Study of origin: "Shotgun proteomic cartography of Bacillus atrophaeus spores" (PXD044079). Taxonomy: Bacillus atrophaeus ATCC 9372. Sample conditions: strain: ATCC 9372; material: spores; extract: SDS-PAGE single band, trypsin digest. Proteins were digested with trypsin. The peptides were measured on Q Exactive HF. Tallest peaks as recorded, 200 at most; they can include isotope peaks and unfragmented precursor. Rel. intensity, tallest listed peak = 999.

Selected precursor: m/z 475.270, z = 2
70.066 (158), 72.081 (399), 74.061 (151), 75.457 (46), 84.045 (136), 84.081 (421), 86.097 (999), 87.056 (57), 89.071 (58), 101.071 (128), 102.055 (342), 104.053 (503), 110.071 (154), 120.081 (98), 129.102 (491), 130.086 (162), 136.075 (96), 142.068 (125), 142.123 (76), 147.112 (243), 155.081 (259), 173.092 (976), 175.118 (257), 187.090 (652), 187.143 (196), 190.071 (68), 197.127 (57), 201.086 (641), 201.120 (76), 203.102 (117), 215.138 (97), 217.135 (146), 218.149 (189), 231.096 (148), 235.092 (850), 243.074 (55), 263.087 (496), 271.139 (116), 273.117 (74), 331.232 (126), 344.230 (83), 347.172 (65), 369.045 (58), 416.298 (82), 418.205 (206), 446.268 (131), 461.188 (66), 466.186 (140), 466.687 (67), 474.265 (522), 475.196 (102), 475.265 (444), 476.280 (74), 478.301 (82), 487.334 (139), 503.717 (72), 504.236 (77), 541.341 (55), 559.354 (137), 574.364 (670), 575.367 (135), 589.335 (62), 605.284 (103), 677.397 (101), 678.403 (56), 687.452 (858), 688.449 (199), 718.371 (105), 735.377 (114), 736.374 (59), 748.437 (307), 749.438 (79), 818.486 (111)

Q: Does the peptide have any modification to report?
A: Modifications to report: none.

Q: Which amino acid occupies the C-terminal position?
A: Lysine, written K.

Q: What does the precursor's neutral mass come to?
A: Using (m/z − 1.00728) × 2, the mass is 948.525 Da.

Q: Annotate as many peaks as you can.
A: imm K-NH3 (84.081), imm L/I (86.097), imm M (104.053), y1-H2O (129.102), y1-NH3 (130.086), y1 (147.112), a2 (235.092), b2 (263.087), y6 2+ (344.230), y3 (416.298), precursor 2+ (475.265), y4 (487.334), y5 (574.364), y5 isotope (575.367), y6 (687.452), y6 isotope (688.449), y7 (818.486)

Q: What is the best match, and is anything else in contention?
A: MMLSALRK
Confidence: almost certain
Alternatives: -

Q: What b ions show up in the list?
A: b2.